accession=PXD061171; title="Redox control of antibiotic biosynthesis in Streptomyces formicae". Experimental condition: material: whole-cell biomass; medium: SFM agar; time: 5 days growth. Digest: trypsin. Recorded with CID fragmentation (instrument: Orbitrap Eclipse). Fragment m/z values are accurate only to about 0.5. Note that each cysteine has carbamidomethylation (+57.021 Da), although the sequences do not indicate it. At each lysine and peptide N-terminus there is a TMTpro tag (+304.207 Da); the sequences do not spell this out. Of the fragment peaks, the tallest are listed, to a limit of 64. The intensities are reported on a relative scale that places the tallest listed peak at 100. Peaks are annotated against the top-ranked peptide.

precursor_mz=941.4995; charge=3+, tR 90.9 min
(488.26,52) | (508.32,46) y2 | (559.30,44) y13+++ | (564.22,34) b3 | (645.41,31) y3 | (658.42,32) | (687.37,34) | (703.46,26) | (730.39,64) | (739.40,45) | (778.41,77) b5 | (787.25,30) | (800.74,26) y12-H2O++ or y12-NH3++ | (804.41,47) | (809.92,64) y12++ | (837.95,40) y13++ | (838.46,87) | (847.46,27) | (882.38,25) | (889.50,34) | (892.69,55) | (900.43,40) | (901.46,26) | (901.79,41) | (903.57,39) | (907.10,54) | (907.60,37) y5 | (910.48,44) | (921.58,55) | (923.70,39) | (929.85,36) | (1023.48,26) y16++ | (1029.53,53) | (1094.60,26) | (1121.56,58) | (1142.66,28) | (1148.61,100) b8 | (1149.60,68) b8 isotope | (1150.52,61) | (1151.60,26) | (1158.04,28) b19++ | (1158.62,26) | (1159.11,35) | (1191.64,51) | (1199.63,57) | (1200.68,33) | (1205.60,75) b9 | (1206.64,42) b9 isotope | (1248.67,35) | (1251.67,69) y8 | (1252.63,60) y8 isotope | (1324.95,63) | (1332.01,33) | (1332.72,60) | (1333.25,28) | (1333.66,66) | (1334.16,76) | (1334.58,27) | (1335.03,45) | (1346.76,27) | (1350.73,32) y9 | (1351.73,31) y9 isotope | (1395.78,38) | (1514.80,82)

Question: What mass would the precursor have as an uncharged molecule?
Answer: Subtract 1.00728 from the m/z and multiply the result by 3: 2821.477 Da.

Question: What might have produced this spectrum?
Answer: GSDTLCPLGPGLVTGWDFHGK [0.99]